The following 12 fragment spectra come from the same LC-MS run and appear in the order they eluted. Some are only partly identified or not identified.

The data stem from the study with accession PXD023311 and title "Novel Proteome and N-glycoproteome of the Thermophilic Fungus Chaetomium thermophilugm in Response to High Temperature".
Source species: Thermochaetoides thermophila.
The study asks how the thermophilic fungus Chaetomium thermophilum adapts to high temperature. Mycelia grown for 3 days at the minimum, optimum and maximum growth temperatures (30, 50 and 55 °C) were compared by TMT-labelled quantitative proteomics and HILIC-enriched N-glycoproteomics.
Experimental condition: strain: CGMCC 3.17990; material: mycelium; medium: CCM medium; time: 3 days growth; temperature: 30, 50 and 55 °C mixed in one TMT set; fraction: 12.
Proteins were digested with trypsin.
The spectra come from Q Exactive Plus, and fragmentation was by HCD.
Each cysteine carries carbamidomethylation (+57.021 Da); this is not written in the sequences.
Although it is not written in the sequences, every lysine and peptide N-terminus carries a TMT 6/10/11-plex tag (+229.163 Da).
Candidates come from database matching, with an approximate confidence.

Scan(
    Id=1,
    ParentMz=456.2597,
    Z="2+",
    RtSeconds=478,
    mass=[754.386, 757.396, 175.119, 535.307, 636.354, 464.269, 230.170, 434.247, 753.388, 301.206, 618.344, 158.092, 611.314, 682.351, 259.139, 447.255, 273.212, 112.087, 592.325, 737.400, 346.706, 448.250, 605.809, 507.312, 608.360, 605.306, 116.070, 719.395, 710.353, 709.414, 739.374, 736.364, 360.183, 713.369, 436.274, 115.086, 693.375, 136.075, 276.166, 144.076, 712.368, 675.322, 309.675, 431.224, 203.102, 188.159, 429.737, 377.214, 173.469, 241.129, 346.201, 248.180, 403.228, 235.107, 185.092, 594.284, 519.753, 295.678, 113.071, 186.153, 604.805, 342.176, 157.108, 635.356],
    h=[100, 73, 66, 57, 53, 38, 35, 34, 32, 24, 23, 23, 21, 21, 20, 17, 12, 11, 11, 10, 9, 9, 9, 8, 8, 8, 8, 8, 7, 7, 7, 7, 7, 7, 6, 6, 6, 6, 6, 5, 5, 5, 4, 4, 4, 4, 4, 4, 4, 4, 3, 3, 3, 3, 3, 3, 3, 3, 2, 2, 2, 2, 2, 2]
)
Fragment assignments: nothing assigned
Peptide call: none found

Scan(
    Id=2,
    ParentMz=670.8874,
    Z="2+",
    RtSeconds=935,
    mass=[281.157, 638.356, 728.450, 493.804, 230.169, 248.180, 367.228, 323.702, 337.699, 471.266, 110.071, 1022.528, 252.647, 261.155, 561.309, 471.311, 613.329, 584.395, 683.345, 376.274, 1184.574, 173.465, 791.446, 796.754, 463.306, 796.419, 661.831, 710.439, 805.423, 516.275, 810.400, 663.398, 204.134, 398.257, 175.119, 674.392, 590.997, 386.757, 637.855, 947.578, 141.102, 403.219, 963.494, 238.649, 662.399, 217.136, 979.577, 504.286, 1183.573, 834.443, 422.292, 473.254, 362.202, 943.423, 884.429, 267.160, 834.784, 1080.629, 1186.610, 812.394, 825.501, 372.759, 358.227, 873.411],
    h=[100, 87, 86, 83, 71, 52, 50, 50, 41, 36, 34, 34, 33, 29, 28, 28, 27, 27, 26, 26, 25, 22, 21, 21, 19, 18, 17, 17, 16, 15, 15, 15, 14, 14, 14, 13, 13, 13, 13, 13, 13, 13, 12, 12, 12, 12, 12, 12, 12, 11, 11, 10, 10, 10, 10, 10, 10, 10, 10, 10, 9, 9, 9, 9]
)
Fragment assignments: nothing assigned
Peptide call: unassigned

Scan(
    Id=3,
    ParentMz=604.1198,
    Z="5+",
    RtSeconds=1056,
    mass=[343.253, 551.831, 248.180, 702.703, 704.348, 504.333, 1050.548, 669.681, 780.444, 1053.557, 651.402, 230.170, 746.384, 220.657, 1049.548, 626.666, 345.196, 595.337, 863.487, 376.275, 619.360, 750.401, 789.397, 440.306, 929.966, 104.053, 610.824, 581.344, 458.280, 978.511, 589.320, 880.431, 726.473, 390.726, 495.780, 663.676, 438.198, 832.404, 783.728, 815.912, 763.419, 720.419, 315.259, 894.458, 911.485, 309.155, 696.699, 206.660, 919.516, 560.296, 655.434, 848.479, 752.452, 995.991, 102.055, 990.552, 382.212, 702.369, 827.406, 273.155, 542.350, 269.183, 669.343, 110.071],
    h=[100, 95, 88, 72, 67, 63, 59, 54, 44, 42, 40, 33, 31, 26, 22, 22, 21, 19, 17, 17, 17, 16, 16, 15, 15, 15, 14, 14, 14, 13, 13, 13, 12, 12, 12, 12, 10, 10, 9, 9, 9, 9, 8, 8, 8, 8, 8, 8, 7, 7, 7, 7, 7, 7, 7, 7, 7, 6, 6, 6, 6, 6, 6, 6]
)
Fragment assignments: nothing assigned
Peptide call: no reliable match
Part of the spectrum fits: DLMDGAK (2+), giving y1 376.275, b2 458.280, y3 504.333, b3 589.320, y4 619.360, b4 704.348, y5 750.401, b6 832.404, y6 863.487

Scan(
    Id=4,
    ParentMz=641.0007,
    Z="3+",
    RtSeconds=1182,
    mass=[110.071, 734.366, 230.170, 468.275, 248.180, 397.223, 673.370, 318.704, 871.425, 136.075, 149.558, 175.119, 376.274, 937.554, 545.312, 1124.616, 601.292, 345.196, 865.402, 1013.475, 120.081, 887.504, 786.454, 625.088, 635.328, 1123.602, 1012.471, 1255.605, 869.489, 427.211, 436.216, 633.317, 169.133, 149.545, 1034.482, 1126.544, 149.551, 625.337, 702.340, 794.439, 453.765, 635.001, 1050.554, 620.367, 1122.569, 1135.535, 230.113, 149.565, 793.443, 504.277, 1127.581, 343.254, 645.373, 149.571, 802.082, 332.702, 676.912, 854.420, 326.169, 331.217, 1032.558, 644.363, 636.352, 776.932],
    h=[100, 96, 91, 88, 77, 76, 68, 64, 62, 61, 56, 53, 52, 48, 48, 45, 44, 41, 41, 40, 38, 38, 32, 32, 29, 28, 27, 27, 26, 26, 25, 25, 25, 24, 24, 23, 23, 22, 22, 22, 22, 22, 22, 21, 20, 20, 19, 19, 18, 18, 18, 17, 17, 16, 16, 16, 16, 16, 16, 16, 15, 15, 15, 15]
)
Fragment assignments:
| m/z | ion |
|---|---|
| 110.071 | Imm-H |
| 136.075 | Imm-Y |
| 175.119 | y1 |
| 230.170 | cleaved tag |
| 427.211 | y7-H2O++ |
| 436.216 | y7++ |
| 504.277 | y4 |
| 545.312 | b3 |
| 633.317 | y5 |
| 635.001 | prec-H2O+++ |
| 635.328 | prec-NH3+++ |
| 645.373 | a4 |
| 673.370 | b4 |
| 734.366 | y6 |
| 786.454 | b5 |
| 869.489 | b6-H2O |
| 871.425 | y7 |
| 887.504 | b6 |
| 1032.558 | b7-H2O |
| 1034.482 | y8 |
| 1135.535 | y9 |
Peptide call: SLDQLTYHTELSER
Chance of being right: 99%
Modified residues: only the fixed ones

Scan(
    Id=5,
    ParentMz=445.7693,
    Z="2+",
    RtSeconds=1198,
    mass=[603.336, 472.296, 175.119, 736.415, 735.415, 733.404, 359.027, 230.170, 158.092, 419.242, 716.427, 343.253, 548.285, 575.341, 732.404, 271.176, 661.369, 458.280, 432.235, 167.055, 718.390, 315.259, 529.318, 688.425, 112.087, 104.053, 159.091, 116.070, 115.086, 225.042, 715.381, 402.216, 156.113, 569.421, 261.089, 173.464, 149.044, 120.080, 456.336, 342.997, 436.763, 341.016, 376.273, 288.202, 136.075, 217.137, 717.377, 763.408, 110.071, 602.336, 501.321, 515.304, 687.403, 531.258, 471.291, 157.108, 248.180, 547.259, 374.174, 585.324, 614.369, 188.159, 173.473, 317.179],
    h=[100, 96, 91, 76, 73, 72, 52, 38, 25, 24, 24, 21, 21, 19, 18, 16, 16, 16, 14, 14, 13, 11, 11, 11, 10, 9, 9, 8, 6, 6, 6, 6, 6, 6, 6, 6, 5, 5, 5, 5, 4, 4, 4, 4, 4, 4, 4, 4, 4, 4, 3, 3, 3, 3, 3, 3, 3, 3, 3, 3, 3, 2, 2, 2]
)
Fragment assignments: nothing assigned
Peptide call: no peptide assigned

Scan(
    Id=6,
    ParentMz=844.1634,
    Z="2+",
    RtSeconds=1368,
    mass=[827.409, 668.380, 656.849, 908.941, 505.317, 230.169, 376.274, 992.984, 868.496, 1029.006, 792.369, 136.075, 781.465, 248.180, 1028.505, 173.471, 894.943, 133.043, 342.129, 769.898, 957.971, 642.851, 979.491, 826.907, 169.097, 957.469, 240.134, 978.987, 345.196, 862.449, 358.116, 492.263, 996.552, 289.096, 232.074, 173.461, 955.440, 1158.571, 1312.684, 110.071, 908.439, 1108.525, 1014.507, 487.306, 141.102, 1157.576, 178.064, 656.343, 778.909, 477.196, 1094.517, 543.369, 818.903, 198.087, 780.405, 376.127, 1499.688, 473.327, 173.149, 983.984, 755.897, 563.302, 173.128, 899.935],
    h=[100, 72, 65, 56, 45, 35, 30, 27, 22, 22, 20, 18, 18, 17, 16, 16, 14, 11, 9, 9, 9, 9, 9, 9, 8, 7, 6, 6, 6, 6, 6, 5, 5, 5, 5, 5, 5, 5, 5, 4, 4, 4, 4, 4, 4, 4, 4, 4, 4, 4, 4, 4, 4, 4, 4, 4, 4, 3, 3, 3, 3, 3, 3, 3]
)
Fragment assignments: nothing assigned
Peptide call: none found

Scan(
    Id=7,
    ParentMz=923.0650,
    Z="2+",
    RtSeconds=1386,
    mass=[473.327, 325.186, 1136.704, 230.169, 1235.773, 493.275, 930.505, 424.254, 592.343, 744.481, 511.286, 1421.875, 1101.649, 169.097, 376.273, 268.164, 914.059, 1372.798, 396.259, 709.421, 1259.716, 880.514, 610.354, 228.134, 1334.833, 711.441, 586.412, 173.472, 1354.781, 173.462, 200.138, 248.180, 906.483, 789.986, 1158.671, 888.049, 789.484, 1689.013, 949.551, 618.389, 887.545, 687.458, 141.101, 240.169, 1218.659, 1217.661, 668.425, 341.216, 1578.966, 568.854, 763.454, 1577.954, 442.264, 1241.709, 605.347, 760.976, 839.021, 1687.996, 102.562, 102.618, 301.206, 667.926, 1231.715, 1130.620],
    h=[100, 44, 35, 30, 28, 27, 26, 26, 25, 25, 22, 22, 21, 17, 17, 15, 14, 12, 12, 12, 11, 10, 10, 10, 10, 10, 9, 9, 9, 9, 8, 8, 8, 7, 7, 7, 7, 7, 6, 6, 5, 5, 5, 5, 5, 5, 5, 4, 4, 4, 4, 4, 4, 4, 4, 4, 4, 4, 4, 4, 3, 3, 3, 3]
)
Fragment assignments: nothing assigned
Peptide call: no reliable match

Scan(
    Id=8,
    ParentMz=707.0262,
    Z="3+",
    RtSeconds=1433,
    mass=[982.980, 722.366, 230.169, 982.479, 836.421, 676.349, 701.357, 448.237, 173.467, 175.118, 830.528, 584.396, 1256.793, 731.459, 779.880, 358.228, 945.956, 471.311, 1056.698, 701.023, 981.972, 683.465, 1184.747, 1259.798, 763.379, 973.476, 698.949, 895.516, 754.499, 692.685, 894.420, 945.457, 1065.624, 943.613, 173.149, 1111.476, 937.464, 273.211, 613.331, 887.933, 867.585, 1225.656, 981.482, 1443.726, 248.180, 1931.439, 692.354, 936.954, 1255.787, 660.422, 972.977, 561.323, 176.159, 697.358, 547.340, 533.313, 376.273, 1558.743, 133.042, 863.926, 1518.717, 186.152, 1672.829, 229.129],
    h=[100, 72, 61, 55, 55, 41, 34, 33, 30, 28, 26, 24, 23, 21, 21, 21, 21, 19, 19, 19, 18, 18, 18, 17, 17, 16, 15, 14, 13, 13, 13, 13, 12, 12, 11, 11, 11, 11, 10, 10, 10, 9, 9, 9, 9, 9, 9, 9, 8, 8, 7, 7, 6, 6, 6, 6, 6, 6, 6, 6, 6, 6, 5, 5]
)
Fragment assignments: nothing assigned
Peptide call: unidentified

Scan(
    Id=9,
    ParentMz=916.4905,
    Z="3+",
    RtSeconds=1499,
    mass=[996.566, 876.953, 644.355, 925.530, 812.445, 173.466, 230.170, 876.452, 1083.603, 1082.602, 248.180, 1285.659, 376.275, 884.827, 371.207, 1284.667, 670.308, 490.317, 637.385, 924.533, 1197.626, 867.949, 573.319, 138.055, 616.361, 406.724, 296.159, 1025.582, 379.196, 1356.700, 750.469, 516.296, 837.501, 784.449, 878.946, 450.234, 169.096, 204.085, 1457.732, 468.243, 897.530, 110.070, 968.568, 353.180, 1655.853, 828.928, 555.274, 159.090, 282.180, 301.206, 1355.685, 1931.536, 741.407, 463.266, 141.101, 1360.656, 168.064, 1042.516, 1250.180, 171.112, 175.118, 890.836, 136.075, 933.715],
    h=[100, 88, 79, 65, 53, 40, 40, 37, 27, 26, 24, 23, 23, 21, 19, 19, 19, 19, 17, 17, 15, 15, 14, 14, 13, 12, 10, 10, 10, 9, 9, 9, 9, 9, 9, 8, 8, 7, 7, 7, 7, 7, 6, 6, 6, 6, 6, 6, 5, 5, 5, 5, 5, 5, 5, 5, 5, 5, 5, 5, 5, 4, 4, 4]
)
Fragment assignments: nothing assigned
Peptide call: no confident match

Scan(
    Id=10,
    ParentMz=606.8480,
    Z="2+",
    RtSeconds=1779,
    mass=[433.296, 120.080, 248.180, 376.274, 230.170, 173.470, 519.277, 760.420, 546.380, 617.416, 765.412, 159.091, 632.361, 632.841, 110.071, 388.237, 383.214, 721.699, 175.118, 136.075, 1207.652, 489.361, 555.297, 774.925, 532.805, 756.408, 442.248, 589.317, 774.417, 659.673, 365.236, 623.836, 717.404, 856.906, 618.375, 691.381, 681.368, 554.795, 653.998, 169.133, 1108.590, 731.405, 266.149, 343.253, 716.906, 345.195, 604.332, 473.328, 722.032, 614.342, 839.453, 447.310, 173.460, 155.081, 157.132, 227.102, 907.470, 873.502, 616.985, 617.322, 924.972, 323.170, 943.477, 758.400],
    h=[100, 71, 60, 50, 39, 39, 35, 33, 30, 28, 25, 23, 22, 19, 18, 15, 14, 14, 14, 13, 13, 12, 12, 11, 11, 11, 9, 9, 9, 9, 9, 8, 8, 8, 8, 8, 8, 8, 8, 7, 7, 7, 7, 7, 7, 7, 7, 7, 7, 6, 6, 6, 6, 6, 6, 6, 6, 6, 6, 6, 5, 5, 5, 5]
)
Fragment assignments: nothing assigned
Peptide call: not identified

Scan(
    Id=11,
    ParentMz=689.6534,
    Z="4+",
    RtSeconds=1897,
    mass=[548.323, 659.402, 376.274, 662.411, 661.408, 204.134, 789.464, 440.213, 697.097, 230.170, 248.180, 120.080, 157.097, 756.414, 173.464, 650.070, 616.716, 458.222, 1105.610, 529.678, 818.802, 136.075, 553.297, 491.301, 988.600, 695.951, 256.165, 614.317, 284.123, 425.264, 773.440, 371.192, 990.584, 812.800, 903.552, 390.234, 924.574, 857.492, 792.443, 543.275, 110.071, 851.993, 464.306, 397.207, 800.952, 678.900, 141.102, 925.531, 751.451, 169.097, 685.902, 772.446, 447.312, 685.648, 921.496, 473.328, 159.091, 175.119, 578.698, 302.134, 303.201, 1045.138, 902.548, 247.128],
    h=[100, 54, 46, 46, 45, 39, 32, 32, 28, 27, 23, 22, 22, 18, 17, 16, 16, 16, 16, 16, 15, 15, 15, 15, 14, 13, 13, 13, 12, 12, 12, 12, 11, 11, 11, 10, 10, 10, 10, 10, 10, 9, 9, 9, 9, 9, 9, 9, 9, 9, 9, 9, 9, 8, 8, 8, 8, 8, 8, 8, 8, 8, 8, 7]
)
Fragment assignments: nothing assigned
Peptide call: unassigned

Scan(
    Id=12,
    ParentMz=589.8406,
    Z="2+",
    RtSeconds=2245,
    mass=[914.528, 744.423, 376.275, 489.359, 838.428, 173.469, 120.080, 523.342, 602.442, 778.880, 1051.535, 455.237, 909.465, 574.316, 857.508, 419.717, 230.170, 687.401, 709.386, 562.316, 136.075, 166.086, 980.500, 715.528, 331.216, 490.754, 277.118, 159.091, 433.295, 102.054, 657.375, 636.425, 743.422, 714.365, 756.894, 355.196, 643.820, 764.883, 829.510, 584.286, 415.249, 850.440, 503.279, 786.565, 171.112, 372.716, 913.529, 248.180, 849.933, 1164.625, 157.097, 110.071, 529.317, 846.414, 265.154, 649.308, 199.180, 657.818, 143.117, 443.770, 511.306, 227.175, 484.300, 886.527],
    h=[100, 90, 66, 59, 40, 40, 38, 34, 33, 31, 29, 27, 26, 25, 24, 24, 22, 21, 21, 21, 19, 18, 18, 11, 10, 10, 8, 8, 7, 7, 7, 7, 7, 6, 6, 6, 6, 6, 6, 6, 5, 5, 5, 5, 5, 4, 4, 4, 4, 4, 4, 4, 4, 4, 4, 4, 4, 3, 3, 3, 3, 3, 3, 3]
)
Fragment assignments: nothing assigned
Peptide call: unknown
Part of the spectrum fits: NAFFEAAALLLK (3+), giving y1 376.275, b2 415.249, y2 489.359, b3 562.316, y3 602.442, b4 709.386, y4 715.528, y5 786.565, b5 838.428, b6 909.465, b7 980.500, b8 1051.535, b9 1164.625